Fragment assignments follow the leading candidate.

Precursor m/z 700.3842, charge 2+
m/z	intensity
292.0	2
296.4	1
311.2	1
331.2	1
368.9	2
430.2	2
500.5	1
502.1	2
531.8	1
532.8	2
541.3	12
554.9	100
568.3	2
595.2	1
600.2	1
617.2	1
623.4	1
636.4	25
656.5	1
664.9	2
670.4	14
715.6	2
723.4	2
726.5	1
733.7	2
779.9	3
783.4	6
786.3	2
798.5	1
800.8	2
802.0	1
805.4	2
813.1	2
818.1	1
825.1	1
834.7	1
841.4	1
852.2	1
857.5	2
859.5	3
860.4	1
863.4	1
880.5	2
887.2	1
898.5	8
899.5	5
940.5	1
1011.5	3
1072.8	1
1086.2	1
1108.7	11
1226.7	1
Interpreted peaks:
b5	502.1
y5	541.3
y10^2	554.9
y11^2	636.4
y6	670.4
y7	783.4
b8	859.5
b8 iso1	860.4
y8-H2O	880.5
y8	898.5
y8 iso1	899.5
y9	1011.5
y10	1108.7
Proposed sequence: GAYPLS[+27.9949]IEPIGVR
Chance of being right: 90%
PTMs: formylation on S6 | Formula: C64H102N16O19 | Calculated monoisotopic mass: 1398.7507 Da | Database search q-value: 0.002 | Observed mass: 1398.754 Da | Residues the ladder does not order: G1-A2, P9-R13

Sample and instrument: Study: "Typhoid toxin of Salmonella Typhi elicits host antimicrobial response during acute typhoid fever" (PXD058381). Sample organism: Homo sapiens. Sample details: material: blood plasma, immunodepleted of 14 abundant proteins. Protease used: trypsin. Recorded with CID fragmentation (instrument: LTQ Orbitrap Elite). Fragment tolerance: 0.5 m/z.